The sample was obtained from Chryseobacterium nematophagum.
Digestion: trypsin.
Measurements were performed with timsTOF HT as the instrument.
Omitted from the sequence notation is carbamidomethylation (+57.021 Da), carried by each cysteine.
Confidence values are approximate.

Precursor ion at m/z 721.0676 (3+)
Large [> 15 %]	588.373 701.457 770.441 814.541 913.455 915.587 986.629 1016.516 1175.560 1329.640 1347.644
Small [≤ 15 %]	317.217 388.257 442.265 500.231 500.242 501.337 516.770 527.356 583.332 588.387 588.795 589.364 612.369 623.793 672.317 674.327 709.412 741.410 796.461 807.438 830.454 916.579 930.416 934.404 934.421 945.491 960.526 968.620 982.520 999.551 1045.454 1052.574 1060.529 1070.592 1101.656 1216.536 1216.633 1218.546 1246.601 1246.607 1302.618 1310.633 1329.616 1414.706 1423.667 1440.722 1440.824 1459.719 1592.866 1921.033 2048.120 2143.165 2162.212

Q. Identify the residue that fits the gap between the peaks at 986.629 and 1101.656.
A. The observed gap, 115.027, agrees with the residue mass of aspartate (D), 115.027.

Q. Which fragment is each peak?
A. y3 +GIK at 317.217; y4 +A at 388.257; y5 +L at 501.337; y6 +S at 588.373; y7 +L at 701.457; y8 +I at 814.541; y9 +T at 915.587; y10 +A at 986.629; y11 +D at 1101.656; y18(2+) at 960.526; y19 +Q at 2048.120; b5 at 612.369; b6 +E at 741.410; b8 +GD at 913.455; b9 +F at 1060.529; b10 +D at 1175.560; b11 +A at 1246.601; b11(2+) at 623.793; b12 +T at 1347.644; b12(2+) at 674.327; y10-H2O at 968.620; b12-H2O at 1329.640

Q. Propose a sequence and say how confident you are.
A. LQKLEEGDFDATILSLAGIK, 0.99

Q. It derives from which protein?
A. Hydroxymethylbilane synthase (D1631_02525, A0A3M7TDD4), residues 151 to 170 (not unique: other genes encoding it, 1).

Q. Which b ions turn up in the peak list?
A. b5, b6, b8, b9, b10, b11 and b12.

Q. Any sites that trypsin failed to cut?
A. 1 altogether: after K3.

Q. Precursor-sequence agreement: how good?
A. The mass error is +6.1 ppm, as the calculated m/z is 721.0632.